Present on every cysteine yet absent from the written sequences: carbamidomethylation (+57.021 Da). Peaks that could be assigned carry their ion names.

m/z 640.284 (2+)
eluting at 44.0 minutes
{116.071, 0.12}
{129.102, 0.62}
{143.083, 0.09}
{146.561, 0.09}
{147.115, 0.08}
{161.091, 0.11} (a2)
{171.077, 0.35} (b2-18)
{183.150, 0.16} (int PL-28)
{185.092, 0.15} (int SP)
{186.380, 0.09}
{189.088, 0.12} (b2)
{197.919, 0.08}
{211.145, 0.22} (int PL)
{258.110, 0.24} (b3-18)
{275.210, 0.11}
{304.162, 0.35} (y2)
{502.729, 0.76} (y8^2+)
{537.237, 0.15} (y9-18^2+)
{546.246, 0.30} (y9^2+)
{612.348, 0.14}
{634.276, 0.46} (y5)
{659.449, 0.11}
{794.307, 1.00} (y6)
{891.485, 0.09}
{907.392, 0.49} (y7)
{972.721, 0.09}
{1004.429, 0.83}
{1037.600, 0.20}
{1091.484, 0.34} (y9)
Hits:
- STSPLCSQDER - 0.99
Mods: only the fixed ones
Formula: C49H82N16O22S
Theoretical neutral mass: 1278.5510 Da
Share of listed intensity explained: 65%
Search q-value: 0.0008
Observed mass: 1278.553 Da
Residues the ladder does not order: S1-T2, S7-D9, E10-R11

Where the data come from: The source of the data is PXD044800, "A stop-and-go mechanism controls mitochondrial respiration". Sample organism: Saccharomyces cerevisiae. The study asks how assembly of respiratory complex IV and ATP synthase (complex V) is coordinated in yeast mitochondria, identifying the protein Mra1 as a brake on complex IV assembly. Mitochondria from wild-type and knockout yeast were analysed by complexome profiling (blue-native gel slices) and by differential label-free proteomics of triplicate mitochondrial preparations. Protein digestion was performed with trypsin. The experiment used Orbitrap Exploris 480 as its mass spectrometer.